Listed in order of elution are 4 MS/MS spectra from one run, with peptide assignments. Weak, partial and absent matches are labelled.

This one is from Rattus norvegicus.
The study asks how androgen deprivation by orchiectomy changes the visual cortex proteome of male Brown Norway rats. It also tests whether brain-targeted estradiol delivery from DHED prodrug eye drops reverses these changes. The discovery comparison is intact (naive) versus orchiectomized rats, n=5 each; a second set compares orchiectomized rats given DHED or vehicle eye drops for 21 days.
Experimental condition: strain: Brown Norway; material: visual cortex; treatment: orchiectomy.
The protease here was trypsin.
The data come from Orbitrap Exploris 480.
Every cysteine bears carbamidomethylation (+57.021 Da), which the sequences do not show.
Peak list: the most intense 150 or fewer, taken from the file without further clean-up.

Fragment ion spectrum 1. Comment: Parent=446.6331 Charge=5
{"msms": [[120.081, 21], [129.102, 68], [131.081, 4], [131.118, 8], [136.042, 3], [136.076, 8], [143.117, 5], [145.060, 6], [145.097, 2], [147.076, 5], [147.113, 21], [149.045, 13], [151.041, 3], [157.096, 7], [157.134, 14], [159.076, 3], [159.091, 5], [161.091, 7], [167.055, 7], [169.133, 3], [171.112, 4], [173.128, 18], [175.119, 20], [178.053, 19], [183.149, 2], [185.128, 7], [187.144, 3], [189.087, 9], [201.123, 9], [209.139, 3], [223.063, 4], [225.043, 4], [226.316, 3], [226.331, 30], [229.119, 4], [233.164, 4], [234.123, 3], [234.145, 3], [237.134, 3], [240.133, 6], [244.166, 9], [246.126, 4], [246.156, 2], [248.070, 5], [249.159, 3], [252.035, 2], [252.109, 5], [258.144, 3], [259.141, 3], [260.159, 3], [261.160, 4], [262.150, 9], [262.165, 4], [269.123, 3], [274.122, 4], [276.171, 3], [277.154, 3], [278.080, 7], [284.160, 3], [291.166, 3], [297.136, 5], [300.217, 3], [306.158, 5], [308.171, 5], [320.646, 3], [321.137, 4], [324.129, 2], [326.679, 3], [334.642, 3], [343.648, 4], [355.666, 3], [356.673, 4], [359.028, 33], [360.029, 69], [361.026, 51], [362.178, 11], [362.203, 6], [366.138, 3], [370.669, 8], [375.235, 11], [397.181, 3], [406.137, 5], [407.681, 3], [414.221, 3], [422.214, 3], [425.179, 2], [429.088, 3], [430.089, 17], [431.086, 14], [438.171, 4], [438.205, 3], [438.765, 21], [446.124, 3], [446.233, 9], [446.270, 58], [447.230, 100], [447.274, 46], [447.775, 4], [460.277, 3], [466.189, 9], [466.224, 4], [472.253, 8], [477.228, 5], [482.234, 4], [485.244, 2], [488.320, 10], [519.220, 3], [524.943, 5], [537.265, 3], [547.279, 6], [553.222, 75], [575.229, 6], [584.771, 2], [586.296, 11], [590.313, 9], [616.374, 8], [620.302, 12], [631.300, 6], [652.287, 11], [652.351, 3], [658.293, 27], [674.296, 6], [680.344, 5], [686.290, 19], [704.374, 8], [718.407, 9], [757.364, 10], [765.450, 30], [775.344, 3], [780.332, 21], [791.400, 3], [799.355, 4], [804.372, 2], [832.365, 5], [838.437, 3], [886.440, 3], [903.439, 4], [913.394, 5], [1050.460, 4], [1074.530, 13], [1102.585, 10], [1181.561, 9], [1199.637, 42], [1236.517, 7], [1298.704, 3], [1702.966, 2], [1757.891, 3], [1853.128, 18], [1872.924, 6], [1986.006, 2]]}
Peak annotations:
m/z 147.11: y1 +K
m/z 362.20: y3 +SQ
m/z 477.23: y4 +D
m/z 590.31: y5 +I
m/z 718.41: y6 +K
m/z 1102.59: y11
m/z 1199.64: y12 +P
m/z 1298.70: y13 +V
m/z 524.94: y15³⁺ +HH
m/z 1757.89: y17 +NA
m/z 1872.92: y18 +D
m/z 1986.01: y19 +L
m/z 157.10: b2 +VG
m/z 466.22: b9²⁺
m/z 547.28: b17³⁺
m/z 258.14: y2-NH3
m/z 129.10: a2
Candidates, best first:
- VGSLDNAHHVPGGGNVKIDSQK: 0.99
Likely co-fragmented peptide: TGEHNFVSCMR (3+), giving b2 159.08, y1 175.12, y2 306.16, b4 425.18, y3 466.19, y4 553.22, y5 652.29, b6 686.29, y6 799.36, y8 1050.46, y10 1236.52

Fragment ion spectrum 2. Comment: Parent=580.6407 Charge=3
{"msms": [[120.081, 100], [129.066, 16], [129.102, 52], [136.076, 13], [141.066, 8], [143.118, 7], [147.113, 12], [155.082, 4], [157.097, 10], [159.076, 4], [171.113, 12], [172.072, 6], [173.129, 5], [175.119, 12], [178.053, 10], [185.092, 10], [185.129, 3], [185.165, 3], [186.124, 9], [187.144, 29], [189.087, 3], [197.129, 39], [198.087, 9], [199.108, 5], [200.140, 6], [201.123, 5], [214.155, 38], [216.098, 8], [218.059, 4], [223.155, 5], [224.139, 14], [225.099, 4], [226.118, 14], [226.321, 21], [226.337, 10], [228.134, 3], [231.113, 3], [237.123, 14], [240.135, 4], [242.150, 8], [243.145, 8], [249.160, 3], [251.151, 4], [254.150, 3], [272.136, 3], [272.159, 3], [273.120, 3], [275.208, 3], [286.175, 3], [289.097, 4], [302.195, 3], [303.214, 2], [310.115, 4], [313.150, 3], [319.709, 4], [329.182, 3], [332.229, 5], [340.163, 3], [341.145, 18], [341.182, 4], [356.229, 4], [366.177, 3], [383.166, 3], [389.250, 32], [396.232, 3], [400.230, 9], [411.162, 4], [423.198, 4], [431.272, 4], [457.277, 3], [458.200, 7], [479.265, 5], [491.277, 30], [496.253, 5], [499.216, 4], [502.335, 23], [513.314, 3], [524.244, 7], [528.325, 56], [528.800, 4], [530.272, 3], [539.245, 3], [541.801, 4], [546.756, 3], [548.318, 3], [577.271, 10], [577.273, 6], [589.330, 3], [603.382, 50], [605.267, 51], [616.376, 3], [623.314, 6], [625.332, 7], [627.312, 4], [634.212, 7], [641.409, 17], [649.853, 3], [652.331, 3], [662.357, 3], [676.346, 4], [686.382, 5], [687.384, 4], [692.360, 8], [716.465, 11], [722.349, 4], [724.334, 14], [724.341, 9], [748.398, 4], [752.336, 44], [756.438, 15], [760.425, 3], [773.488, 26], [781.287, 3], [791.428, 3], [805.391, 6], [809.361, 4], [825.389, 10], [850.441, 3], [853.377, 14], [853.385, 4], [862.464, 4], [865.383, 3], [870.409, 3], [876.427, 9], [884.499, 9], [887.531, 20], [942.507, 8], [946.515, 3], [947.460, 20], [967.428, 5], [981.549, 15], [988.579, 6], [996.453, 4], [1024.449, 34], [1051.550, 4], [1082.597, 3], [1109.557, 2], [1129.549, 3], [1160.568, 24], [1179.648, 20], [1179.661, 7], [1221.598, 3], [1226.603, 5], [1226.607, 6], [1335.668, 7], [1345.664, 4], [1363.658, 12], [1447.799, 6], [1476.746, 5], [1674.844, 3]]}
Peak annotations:
m/z 147.11: y1 +K
m/z 275.21: y2 +K
m/z 332.23: y3 +G
m/z 389.25: y4 +G
m/z 502.34: y5 +L
m/z 603.38: y6 +T
m/z 302.20: y6²⁺
m/z 716.47: y7 +L
m/z 773.49: y8 +G
m/z 887.53: y9 +N
m/z 988.58: y10 +T
m/z 272.14: b2 +DR
m/z 458.20: b4 +EG
m/z 605.27: b5 +F
m/z 752.34: b6 +F
m/z 853.39: b7 +T
m/z 967.43: b8 +N
m/z 1024.45: b9 +G
m/z 129.10: y1-H2O
m/z 383.17: b3-H2O
m/z 577.27: a5
m/z 724.34: a6
m/z 825.39: a7
m/z 996.45: a9
m/z 228.13: internal LGG
m/z 243.15: internal GGK
m/z 254.15: internal GLT-H2O
m/z 272.16: internal GLT
m/z 273.12: internal TNG
m/z 329.18: internal TLGG
m/z 356.23: internal LGGK
m/z 120.08: F immonium
Candidates, best first:
- DREGFFTNGLTLGGKK: 0.99
Likely co-fragmented peptide: QLPSAGADKNLVTGDHIPTPQDLPQRK (5+), giving b2 242.15, y2 303.21, y3 431.27, y4 528.33, b7 625.33, y5 641.41, y6 756.44, y7 884.50, y8 981.55, y9 1082.60, y10 1179.65

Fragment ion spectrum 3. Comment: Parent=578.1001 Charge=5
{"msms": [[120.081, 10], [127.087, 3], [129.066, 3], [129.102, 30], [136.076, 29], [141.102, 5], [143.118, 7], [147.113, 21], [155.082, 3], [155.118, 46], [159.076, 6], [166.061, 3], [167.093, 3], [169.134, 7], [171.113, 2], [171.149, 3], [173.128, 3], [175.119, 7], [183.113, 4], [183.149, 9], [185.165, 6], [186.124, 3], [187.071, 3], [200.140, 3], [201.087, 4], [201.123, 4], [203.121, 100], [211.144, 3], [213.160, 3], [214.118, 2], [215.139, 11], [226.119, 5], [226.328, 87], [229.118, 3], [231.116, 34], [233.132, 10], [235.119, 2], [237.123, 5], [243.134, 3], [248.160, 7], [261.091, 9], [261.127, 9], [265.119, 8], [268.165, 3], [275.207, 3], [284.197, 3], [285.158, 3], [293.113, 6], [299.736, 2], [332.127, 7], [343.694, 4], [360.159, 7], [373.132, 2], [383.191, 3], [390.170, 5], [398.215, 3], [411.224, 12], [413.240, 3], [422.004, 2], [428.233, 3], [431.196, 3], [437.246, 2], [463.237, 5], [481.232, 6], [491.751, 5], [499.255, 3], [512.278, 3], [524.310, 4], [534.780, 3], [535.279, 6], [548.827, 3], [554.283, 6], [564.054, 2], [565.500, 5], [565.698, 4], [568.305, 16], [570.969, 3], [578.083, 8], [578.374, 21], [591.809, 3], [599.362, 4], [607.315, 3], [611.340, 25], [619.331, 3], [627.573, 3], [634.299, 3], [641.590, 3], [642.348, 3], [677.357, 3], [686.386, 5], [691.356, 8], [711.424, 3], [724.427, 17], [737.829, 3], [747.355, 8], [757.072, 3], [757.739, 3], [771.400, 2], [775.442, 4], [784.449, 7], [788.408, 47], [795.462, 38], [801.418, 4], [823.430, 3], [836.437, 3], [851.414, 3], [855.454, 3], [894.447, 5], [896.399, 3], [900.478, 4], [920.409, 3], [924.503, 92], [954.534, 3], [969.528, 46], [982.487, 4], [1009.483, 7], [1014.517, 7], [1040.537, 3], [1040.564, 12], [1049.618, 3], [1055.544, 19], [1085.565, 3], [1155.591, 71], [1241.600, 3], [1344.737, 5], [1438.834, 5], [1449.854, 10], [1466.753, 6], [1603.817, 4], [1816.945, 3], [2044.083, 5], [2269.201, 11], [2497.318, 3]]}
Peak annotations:
m/z 175.12: y1 +R
m/z 691.36: y7
m/z 788.41: y8 +P
m/z 463.24: y9²⁺ +H
m/z 982.49: y10 +G
m/z 491.75: y10²⁺
m/z 591.81: y12²⁺ +SL
m/z 1466.75: y16
m/z 1603.82: y17 +H
m/z 535.28: y17³⁺
m/z 568.31: y18³⁺ +V
m/z 1816.95: y19 +N
m/z 2044.08: y21 +KV
m/z 2269.20: y23 +PQ
m/z 757.07: y23³⁺
m/z 261.13: b2 +M[+15.9949]L
m/z 390.17: b3 +E
m/z 554.28: b5-CH4SO
m/z 233.13: a2
Candidates, best first:
- M[+15.9949]LEIDPQKVNVHGGAVSLGHPIGMSGAR: 0.90

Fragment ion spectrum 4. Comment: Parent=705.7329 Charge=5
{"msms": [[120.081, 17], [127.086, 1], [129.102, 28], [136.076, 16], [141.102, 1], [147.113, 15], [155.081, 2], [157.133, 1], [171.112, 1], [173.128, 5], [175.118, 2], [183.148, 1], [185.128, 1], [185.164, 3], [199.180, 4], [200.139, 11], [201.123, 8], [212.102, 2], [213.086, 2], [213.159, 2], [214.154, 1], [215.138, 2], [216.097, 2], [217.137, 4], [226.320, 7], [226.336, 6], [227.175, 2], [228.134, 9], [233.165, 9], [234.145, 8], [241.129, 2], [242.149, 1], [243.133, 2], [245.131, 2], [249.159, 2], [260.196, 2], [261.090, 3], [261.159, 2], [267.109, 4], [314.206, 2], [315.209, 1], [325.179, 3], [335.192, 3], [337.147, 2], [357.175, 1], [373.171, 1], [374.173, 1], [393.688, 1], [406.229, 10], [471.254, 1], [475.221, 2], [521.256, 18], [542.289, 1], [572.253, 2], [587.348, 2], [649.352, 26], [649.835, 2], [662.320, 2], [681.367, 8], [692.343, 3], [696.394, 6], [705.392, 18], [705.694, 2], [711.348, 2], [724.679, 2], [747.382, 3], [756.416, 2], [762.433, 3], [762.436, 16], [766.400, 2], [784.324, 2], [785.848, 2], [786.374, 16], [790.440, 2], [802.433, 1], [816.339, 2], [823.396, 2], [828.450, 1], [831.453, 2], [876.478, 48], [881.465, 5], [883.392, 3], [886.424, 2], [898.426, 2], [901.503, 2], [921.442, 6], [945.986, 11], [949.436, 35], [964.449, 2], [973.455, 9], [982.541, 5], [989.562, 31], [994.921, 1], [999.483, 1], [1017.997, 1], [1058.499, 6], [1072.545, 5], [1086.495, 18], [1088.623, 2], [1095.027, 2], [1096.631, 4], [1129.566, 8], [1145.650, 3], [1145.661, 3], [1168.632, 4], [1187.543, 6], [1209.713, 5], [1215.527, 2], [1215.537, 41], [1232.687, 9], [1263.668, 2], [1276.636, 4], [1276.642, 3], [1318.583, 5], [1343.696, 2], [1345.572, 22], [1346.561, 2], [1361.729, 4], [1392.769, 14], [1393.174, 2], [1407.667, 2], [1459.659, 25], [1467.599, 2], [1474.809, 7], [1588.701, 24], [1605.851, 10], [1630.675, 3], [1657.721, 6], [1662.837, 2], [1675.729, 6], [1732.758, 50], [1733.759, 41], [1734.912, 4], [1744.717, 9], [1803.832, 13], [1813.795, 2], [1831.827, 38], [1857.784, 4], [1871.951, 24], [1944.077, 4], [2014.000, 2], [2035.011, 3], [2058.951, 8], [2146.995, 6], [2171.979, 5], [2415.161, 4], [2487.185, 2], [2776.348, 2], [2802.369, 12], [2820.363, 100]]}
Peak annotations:
m/z 147.11: y1 +K
m/z 587.35: y6
m/z 747.38: y7 +C
m/z 1072.55: y10 +PDI
m/z 1129.57: y11 +G
m/z 1276.64: y12 +F
m/z 1407.67: y13 +M
m/z 261.16: b2 +LF
m/z 129.10: y1-H2O
m/z 233.17: a2
m/z 120.08: F immonium
m/z 136.08: Y immonium
Candidates, best first:
- LFPGGLDQKDMHGDSEYNIMFGPDICGPGTKK: 0.60
Likely co-fragmented peptide: TREGNDLYHEMIESGVINLKDATSK (4+), giving y2 234.15, y3 335.19, y4 406.23, y5 521.26, y6 649.35, y7 762.44, b7 786.37, y8 876.48, b8 949.44, y9 989.56, b9 1086.50, y11 1145.65, b10 1215.54, y12 1232.69, y13 1361.73, b12 1459.66, y14 1474.81, b13 1588.70, y15 1605.85, b14 1675.73, b15 1732.76, b16 1831.83, y17 1871.95, y18 2035.01, b18 2058.95, b21 2415.16